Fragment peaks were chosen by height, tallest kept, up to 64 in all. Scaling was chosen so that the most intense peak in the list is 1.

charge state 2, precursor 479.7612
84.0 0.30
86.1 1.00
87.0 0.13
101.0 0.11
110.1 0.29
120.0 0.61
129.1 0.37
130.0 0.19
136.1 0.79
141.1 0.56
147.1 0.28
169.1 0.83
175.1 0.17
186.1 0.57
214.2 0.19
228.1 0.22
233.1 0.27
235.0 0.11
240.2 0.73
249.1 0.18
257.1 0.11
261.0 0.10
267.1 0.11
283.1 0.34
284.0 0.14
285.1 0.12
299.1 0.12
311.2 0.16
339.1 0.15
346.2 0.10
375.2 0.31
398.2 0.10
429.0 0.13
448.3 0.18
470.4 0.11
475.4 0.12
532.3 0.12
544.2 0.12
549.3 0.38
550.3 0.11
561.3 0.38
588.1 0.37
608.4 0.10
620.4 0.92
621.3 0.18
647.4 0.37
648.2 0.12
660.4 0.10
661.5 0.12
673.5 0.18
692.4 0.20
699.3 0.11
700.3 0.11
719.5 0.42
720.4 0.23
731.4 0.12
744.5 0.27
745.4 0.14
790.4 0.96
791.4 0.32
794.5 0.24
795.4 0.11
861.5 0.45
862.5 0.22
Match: PAAVATAMAR - good; else APAGTLC[Carbamidomethyl]LR - speculative
The fragments do not clearly separate these candidates.
Modified residues: none | Theoretical neutral mass: 957.5066 Da | Precursor error: +1.3 ppm
Fragment annotation (first sequence): {"y1": 175.1, "y4": 448.3, "y5": 549.3, "y6": 620.4, "y7": 719.5, "y8": 790.4, "y9": 861.5, "b2": 169.1, "b3": 240.2, "y2-H2O": 228.1, "a2": 141.1, "a4": 311.2, "y5 iso1": 550.3, "y6 iso1": 621.3, "y7 iso1": 720.4, "y8 iso1": 791.4, "y9 iso1": 862.5}

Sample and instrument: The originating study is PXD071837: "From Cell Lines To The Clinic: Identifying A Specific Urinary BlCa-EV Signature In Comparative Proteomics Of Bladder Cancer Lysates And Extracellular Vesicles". Species of origin: Homo sapiens. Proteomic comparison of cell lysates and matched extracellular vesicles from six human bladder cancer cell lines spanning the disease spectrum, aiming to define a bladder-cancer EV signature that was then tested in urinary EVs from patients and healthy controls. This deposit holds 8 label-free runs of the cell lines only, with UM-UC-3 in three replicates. Digested with trypsin. Tandem mass spectra were obtained on Orbitrap Eclipse by means of HCD fragmentation. The fragment scans are low resolution (about ±0.5 m/z).